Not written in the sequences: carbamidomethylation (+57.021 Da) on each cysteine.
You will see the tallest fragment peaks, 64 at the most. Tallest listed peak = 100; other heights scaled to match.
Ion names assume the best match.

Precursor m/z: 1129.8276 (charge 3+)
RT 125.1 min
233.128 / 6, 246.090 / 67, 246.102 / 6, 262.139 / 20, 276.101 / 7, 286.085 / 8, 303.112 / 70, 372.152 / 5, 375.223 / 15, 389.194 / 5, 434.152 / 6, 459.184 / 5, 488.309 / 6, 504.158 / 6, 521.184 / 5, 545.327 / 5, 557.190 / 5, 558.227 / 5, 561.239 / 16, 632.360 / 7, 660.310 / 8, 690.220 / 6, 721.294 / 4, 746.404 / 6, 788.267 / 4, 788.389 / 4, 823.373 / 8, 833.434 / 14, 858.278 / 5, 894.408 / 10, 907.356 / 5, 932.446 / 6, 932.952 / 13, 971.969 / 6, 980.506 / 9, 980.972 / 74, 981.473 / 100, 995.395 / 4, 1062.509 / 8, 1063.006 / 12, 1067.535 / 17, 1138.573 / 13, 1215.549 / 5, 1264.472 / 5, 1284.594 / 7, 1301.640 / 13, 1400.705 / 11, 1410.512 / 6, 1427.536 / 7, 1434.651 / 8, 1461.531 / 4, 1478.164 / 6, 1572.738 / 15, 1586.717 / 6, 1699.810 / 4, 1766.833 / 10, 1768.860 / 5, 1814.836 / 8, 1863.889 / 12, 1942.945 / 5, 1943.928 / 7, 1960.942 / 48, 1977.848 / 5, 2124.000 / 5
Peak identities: y2+ 262.139, y3+ 375.223, y4+ 488.309, y5+ 545.327, y6+ 632.360, y7+ 746.404, y8+ 833.434, y9+ 980.506, y10+ 1067.535, y11+ 1138.573, y12+ 1301.640, y13+ 1400.705, y17+ 1766.833, y18+ 1863.889, y18++ 932.446, y19+ 1960.942, y19++ 980.972, y20+ 2124.000, y20++ 1062.509, b2+ 246.090, b3+ 303.112, b4+ 434.152, b5+ 521.184, b12+ 1264.472, b13+ 1427.536, y19-NH3+ 1943.928, y19-H2O++ 971.969, b3-NH3+ 286.085, b5-NH3+ 504.158, b7-NH3+ 690.220, b13-NH3+ 1410.512, int(GMS) 276.101, int(GENA) 372.152, int(PPGH) 389.194, int(PPGHGD) 561.239, y18++ isotope 932.952, y19++ isotope 981.473, y20++ isotope 1063.006
Sequence: NMGMSGENADAWYPPGHGDVYASFSNSGLLDK
How sure: firm, 99%
Monoisotopic mass: 3386.4608 Da
Precursor mass error: +0.0 ppm
Matched intensity: 81%
Cleavages seen: 20 of 31
Protein's organism: Sparus aurata
Neutral mass: 3386.461 Da
Order not fixed by the main ion series: N1-M2, G6-W12, G16-D19, D31-K32

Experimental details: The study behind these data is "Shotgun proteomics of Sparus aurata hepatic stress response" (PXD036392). Sample species: Sparus aurata. Sample conditions: material: liver; trial: hypoxia; time: 48 h. Proteolysis was carried out with trypsin. Data acquired on Q Exactive.